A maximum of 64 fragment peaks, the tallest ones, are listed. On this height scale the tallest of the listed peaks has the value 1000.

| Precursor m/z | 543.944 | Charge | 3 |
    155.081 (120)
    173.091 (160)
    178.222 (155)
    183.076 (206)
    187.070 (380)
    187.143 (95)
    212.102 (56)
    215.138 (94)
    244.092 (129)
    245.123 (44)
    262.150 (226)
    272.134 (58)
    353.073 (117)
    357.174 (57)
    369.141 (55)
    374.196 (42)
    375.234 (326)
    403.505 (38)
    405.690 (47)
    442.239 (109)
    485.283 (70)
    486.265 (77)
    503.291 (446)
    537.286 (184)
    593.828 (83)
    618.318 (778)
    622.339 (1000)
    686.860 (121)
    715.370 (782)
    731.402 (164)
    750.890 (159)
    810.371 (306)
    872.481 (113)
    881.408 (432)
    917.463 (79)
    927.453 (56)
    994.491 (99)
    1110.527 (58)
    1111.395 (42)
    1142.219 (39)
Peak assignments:
m/z 262.15: y2
m/z 375.23: y3
m/z 503.29: y4
m/z 618.32: y5
m/z 731.40: y6
m/z 917.46: y8
m/z 537.29: y9++
m/z 593.83: y10++
m/z 622.34: y11++
m/z 686.86: y12++
m/z 715.37: y13++
m/z 750.89: y14++
m/z 245.12: y2-NH3
m/z 485.28: y4-H2O
m/z 486.27: y4-NH3
m/z 183.08: b2-H2O
m/z 369.14: b4-H2O
m/z 810.37: b8-H2O
m/z 405.69: b8-H2O++
m/z 881.41: b9-H2O
m/z 994.49: b10-H2O
m/z 173.09: a2
m/z 187.07: int GE
m/z 244.09: int DQ
m/z 272.13: int RD
m/z 357.17: int LDQ
m/z 442.24: int GLRD
What it could be: {"EAGEGLRDALDQISR": 0.99}
Elemental formula: C66H112N22O26 | Calculated mass: 1628.8118 Da | Intensity explained: 87% | Bond coverage: 12 of 14 | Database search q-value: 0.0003 | Protein: Transmembrane protein (MSMEI_3598, I7GA82) | Species: Mycolicibacterium smegmatis | Precursor neutral mass: 1628.810 Da | Order not fixed by the main ion series: D8-A9, S14-R15

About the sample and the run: The sample was sourced from Mycolicibacterium smegmatis. Protein cleavage by trypsin. Acquisition: HCD on Orbitrap Fusion Lumos.